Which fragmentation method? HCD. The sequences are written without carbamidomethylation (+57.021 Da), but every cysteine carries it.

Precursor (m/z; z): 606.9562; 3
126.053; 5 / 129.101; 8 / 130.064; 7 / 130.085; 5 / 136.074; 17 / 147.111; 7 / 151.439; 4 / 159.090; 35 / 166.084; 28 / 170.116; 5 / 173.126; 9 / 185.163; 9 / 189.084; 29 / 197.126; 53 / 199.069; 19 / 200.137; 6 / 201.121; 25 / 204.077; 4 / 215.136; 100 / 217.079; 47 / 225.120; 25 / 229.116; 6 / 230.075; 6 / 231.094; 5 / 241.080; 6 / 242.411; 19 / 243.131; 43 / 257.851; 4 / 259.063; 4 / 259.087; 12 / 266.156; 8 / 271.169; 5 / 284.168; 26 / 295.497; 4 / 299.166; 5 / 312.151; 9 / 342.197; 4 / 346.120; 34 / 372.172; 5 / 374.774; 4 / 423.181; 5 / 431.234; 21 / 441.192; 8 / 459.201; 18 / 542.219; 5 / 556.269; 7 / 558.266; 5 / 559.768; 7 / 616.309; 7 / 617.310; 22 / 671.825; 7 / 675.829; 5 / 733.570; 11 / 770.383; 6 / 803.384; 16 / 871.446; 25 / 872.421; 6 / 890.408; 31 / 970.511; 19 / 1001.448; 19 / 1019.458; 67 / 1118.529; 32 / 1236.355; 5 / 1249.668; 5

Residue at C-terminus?
Lysine (K)

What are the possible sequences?
ELSEELVESWWFHK
Confidence: near certain, 99%

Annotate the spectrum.
147.111 y1, 284.168 y2, 431.234 y3, 617.310 y4, 803.384 y5, 890.408 y6, 1019.458 y7, 1118.529 y8, 559.768 y8^2, 616.309 y9^2, 243.131 b2, 459.201 b4, 129.101 y1-H2O, 130.085 y1-NH3, 266.156 y2-H2O, 1001.448 y7-H2O, 671.825 y10-H2O^2, 225.120 b2-H2O, 312.151 b3-H2O, 441.192 b4-H2O, 215.136 a2, 173.126 int LS-CO, 189.084 int SE-CO, 199.069 int SE-H2O, 201.121 int LS, 217.079 int SE, 229.116 int VE, 231.094 int EE-CO, 241.080 int EE-H2O, 259.087 int EE, 342.197 int ELV, 346.120 int SEE, 372.172 int EEL, 159.090 immonium W